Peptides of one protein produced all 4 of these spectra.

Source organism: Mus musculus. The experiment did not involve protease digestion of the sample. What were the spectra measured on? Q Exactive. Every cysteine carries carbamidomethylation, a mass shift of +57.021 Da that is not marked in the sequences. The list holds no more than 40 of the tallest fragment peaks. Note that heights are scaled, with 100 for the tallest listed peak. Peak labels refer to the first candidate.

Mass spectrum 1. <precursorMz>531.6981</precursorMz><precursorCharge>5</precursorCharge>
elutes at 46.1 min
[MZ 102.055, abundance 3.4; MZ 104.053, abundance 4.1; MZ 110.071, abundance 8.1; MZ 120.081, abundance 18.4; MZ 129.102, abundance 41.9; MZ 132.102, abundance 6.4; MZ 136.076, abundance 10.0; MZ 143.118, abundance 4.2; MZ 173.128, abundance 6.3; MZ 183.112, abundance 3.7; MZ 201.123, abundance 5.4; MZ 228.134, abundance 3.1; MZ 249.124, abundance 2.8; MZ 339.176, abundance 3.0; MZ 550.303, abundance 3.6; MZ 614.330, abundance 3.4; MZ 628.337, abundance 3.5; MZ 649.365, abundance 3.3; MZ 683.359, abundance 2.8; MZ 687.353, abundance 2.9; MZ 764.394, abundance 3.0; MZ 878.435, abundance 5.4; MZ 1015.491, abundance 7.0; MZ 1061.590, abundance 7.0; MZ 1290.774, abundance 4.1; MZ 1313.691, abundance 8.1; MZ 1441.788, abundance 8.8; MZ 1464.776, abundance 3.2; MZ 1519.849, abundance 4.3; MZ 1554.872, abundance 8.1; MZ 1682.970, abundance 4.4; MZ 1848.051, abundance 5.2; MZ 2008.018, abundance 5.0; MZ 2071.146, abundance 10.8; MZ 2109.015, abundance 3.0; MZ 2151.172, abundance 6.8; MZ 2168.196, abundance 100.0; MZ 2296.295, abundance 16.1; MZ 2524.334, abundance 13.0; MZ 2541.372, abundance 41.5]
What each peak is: {"132.102": "y1 +L", "649.365": "y5", "764.394": "y6 +D", "878.435": "y7 +N", "1015.491": "y8 +H", "1313.691": "y11 +GKI", "1441.788": "y12 +K", "1554.872": "y13 +I", "1682.970": "y14 +K", "2071.146": "y18", "2168.196": "y19 +P", "2296.295": "y20 +K", "2541.372": "y22 +NM", "228.134": "b2 +LN", "2151.172": "y19-NH3", "2524.334": "y22-NH3", "173.128": "SL-CO internal", "183.112": "SL-H2O internal", "201.123": "SL internal", "614.330": "PGMSLK internal", "104.053": "imm M", "110.071": "imm H", "120.081": "imm F"}
Peptide: LNMKPGMSLKIKGKIHNDVDRFL 0.99

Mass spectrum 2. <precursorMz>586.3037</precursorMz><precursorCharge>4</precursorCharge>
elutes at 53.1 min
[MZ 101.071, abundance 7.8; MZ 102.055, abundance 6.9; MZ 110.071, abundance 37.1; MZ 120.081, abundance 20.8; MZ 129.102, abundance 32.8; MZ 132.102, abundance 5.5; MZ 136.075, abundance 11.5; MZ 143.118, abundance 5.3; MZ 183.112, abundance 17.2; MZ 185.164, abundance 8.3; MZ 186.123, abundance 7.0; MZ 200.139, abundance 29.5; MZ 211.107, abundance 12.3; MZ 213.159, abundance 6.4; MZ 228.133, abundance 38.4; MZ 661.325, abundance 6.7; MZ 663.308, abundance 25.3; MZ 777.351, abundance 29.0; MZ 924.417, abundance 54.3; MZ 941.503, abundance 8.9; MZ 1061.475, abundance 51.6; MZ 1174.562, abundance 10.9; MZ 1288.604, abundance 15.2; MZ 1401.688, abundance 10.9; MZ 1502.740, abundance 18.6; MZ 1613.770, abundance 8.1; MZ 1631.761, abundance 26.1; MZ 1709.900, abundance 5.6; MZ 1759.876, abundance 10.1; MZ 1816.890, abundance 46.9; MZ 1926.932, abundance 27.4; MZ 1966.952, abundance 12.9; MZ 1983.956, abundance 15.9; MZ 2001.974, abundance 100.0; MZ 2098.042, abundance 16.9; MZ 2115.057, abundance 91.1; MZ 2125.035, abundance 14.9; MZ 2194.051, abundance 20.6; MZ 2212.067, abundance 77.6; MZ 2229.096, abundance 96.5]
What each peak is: {"663.308": "y5", "777.351": "y6 +N", "924.417": "y7 +F", "1061.475": "y8 +H", "1174.562": "y9 +L", "1288.604": "y10 +N", "1401.688": "y11 +L", "1502.740": "y12 +T", "1759.876": "y14 +KE", "1816.890": "y15 +G", "2001.974": "y17 +GQ", "2115.057": "y18 +L", "2229.096": "y19 +N", "228.133": "b2 +IN", "941.503": "b9", "1613.770": "y13-H2O", "1926.932": "y16-H2O", "1983.956": "y17-H2O", "2098.042": "y18-NH3", "2212.067": "y19-NH3", "211.107": "b2-NH3", "200.139": "a2", "186.123": "GK internal", "101.071": "imm Q", "102.055": "imm E", "110.071": "imm H", "120.081": "imm F"}
Peptide: INLGQGKETLNLHFNPRFDE 0.99

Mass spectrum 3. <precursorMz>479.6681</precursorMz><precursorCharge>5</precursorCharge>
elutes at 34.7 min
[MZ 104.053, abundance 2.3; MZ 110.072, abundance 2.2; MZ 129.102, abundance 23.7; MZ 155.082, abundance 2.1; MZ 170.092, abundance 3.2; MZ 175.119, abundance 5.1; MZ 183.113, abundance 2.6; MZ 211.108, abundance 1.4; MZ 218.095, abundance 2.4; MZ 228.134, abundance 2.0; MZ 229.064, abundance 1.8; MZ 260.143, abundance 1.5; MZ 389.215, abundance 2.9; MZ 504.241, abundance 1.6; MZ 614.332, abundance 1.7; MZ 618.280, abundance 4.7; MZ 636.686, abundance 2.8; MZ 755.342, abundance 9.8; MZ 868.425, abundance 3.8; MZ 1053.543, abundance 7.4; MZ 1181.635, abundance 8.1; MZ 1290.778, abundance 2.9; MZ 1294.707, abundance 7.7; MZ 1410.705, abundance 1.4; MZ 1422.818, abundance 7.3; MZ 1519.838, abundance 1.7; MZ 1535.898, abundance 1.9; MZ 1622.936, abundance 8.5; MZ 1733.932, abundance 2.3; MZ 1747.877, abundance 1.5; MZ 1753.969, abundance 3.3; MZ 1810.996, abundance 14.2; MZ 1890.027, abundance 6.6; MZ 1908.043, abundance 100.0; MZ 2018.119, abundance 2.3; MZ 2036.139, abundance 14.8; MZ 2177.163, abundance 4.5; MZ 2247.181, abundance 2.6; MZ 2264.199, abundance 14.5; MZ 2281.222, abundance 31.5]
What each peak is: {"175.119": "y1 +R", "389.215": "y3 +VD", "504.241": "y4 +D", "618.280": "y5 +N", "755.342": "y6 +H", "868.425": "y7 +I", "1053.543": "y9 +GK", "1181.635": "y10 +K", "1422.818": "y12 +KI", "1535.898": "y13 +L", "1622.936": "y14 +S", "1753.969": "y15 +M", "1810.996": "y16 +G", "1908.043": "y17 +P", "636.686": "y17+++", "2036.139": "y18 +K", "2281.222": "y20 +NM", "228.134": "b2 +LN", "1890.027": "y17-H2O", "2018.119": "y18-H2O", "2264.199": "y20-NH3", "211.108": "b2-NH3", "155.082": "PG internal", "260.143": "MK internal", "614.332": "PGMSLK internal", "104.053": "imm M", "110.072": "imm H"}
Peptide: LNMKPGMSLKIKGKIHNDVDR 0.99

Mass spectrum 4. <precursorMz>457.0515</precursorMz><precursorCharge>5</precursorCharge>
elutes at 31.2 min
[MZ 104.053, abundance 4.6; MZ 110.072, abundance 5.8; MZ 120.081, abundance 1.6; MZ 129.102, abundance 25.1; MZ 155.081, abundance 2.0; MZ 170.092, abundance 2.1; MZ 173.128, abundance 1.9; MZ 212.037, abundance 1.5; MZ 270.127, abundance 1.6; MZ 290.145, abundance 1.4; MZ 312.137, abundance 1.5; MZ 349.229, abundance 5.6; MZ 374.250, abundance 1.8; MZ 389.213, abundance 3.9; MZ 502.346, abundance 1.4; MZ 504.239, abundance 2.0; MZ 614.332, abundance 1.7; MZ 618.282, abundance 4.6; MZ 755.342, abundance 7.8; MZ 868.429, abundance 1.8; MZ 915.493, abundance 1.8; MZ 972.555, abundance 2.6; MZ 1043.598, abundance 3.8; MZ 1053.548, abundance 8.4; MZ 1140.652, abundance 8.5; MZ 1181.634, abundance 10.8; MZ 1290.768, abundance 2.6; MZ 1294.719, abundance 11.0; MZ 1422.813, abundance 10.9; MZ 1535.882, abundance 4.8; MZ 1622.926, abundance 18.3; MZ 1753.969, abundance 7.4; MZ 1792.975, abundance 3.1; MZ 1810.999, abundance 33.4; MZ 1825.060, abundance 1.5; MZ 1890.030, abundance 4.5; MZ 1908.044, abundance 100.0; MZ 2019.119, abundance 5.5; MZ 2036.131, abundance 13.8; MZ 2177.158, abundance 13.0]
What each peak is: {"290.145": "y2 +DR", "389.213": "y3 +V", "504.239": "y4 +D", "618.282": "y5 +N", "755.342": "y6 +H", "868.429": "y7 +I", "1053.548": "y9 +GK", "1181.634": "y10 +K", "1294.719": "y11 +I", "1422.813": "y12 +K", "1622.926": "y14 +SL", "1753.969": "y15 +M", "1810.999": "y16 +G", "1908.044": "y17 +P", "2036.131": "y18 +K", "1792.975": "y16-H2O", "1890.030": "y17-H2O", "2019.119": "y18-NH3", "155.081": "PG internal", "614.332": "PGMSLK internal", "104.053": "imm M", "110.072": "imm H"}
Peptide: NMKPGMSLKIKGKIHNDVDR 0.99

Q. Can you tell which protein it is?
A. Galectin-2 (Lgals2, Q9CQW5).

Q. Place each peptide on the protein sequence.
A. LNMKPGMSLKIKGKIHNDVDR (10-30), LNMKPGMSLKIKGKIHNDVDRFL (10-32), NMKPGMSLKIKGKIHNDVDR (11-30), INLGQGKETLNLHFNPRFDE (33-52).

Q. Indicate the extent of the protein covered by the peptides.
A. A total of 43 of 130 residues (33%).